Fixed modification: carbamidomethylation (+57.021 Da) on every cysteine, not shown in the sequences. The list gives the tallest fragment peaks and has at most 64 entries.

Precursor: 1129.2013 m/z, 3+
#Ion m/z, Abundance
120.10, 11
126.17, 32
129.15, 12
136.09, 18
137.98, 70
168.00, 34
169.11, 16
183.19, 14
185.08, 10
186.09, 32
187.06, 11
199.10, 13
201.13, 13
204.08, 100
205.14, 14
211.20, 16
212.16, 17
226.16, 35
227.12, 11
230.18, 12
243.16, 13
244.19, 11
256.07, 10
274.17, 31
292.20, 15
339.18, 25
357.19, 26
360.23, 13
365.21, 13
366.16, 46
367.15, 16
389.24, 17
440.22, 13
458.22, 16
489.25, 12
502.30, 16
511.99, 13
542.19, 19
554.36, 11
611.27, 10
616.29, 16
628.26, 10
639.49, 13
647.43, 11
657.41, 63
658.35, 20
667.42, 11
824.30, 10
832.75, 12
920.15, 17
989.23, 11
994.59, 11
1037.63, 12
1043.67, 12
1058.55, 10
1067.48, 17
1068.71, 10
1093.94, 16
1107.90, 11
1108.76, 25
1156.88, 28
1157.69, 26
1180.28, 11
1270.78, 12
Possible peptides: unknown

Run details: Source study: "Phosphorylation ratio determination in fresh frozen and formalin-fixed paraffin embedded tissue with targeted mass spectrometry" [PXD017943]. Organism: Homo sapiens. The sample: material: fresh frozen brain tissue; clinical group: normal brain. What were the spectra measured on? Orbitrap Fusion Lumos. Low-resolution MS/MS; allow 0.5 m/z on fragment masses.